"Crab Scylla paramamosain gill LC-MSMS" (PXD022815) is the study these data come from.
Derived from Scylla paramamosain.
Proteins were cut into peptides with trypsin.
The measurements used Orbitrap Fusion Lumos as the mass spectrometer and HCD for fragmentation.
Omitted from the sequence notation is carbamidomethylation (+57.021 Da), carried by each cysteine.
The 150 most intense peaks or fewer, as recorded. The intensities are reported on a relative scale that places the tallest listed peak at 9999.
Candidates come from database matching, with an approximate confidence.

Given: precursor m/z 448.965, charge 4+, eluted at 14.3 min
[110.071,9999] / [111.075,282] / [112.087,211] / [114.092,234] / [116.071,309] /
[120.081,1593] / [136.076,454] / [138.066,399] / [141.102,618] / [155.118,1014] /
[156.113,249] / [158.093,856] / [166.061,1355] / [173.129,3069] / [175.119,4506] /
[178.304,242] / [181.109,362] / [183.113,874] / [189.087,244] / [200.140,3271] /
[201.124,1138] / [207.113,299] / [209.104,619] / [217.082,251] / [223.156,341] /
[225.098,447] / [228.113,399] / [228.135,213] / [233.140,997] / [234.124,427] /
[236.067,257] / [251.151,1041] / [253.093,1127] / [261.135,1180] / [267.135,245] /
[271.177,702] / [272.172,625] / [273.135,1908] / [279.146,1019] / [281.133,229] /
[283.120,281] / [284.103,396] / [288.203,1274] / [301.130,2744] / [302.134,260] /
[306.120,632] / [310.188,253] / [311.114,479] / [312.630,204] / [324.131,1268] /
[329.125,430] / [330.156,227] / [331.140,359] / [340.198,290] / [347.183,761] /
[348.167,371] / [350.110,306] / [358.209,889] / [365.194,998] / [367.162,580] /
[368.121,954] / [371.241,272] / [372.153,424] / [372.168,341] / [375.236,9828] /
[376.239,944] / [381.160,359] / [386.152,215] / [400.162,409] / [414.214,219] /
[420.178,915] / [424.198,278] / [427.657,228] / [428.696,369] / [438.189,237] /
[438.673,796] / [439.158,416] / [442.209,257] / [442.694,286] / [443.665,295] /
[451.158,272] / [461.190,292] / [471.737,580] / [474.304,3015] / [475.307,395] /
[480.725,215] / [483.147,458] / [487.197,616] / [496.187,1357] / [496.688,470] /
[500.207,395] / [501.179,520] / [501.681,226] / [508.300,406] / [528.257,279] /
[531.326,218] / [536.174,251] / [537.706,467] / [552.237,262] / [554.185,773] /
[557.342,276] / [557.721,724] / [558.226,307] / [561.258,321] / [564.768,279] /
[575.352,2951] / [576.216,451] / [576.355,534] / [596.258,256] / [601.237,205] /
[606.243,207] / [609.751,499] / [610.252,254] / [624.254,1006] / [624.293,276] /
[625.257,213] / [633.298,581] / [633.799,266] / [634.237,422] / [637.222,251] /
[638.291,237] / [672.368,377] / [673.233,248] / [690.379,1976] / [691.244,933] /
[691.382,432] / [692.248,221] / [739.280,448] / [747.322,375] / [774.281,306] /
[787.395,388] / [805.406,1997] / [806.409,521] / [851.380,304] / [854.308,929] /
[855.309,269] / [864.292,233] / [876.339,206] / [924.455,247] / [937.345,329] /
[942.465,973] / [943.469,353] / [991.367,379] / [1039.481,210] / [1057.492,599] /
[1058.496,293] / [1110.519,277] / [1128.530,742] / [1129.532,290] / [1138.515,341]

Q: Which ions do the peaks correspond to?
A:
* 175.119 = y1
* 288.203 = y2
* 375.236 = y3
* 474.304 = y4
* 575.352 = y5
* 690.379 = y6
* 805.406 = y7
* 942.465 = y8
* 471.737 = y8^2+
* 1057.492 = y9
* 1128.530 = y10
* 564.768 = y10^2+
* 633.298 = y11^2+
* 228.135 = b2
* 365.194 = b3
* 528.257 = b4
* 851.380 = b7
* 552.237 = b9^2+
* 609.751 = b10^2+
* 158.093 = y1-NH3
* 271.177 = y2-NH3
* 358.209 = y3-NH3
* 557.342 = y5-H2O
* 672.368 = y6-H2O
* 787.395 = y7-H2O
* 924.455 = y8-H2O
* 1039.481 = y9-H2O
* 1110.519 = y10-H2O
* 624.293 = y11-H2O^2+
* 347.183 = b3-H2O
* 348.167 = b3-NH3
* 601.237 = b10-NH3^2+
* 200.140 = a2
* 173.129 = int. TV-CO
* 181.109 = int. HA-CO
* 183.113 = int. TV-H2O
* 189.087 = int. DT-CO
* 201.124 = int. TV
* 209.104 = int. HA
* 217.082 = int. DT
* 223.156 = int. IH-CO
* 225.098 = int. DH-CO
* 251.151 = int. IH
* 253.093 = int. DH
* 273.135 = int. HY-CO
* 301.130 = int. HY
* 324.131 = int. HAD
* 368.121 = int. DHD
* 372.168 = int. YHA
* 414.214 = int. IHY
* 438.189 = int. HYH
* 439.158 = int. ADHD
* 461.190 = int. HADH
* 483.147 = int. DHDD
* 487.197 = int. YHAD
* 110.071 = H immonium
* 112.087 = R-NH3 immonium
* 136.076 = Y immonium
* 111.075 = H immonium isotope
* 302.134 = int. HY isotope
* 376.239 = y3 isotope
* 475.307 = y4 isotope
* 576.355 = y5 isotope
* 610.252 = b10^2+ isotope
* 633.799 = y11^2+ isotope
* 691.382 = y6 isotope
* 806.409 = y7 isotope
* 943.469 = y8 isotope
* 1058.496 = y9 isotope
* 1129.532 = y10 isotope

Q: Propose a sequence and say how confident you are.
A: NIHYHADHDDTVSIR
Estimated probability: 0.99
Runners-up: none found

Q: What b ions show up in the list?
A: b2, b3, b4, b7, b9 and b10.